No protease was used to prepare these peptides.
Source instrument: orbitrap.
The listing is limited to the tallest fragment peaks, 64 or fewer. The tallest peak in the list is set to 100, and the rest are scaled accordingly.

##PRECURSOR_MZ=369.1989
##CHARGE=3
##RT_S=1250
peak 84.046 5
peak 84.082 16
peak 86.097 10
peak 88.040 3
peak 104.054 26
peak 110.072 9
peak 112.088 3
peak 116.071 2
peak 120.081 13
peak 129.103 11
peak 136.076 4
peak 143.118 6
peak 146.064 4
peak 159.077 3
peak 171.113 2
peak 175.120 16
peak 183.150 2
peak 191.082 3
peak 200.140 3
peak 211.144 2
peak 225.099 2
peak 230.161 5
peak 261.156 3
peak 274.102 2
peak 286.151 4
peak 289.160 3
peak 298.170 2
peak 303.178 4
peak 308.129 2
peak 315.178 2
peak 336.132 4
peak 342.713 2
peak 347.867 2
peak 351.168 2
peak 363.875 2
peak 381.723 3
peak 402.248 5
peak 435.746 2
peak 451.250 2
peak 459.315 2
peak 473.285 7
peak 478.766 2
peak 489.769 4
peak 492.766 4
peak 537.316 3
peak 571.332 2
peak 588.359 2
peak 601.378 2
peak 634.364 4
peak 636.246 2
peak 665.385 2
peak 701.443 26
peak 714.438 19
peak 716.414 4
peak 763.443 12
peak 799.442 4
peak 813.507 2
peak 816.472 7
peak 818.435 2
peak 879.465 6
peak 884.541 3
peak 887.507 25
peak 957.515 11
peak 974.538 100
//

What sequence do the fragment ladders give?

The precursor appears at m/z 369.1989 with charge 3+; its neutral mass is 1104.575 Da.

From a start of water plus a proton (19.018), the y ions read from the C-terminal end:
y1 175.120: +156.102 = R
y3 459.315: +284.195 = possibly K + R (order not shown)
y4 588.359: +129.044 = E
y5 701.443: +113.084 = L/I
y6 816.472: +115.029 = D
y7 887.507: +71.035 = A
y8 974.538: +87.031 = S
From the last y ion to the whole peptide (MH+): 131.04 = M

That gives MSADLE[gap 284.195]R; these steps do not settle the rest. Each L may be isoleucine.

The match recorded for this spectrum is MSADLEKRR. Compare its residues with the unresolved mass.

KR weighs 284.196, for the gap of 284.195.
Calculated mass 1104.571 Da; observed 1104.575 Da.

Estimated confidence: 99%
Annotation: [(84.046, "Imm-E-H2O"), (84.082, "Imm-K-NH3"), (86.097, "Imm-L/I"), (88.040, "Imm-D"), (104.054, "Imm-M"), (112.088, "Imm-R-NH3"), (159.077, "SA internal"), (175.120, "y1"), (230.161, "y3++"), (274.102, "SAD internal"), (342.713, "y5-NH3++"), (435.746, "y7-NH3++"), (459.315, "y3"), (478.766, "y8-H2O++"), (571.332, "y4-NH3"), (588.359, "y4"), (701.443, "y5"), (799.442, "y6-NH3"), (816.472, "y6"), (887.507, "y7"), (957.515, "y8-NH3"), (974.538, "y8")]
Another precursor seems to contribute: KVYDKAINR (3+, m/z 369.55): y2 289.160, y3 402.248, y4 473.285, y5 601.378, y7 879.465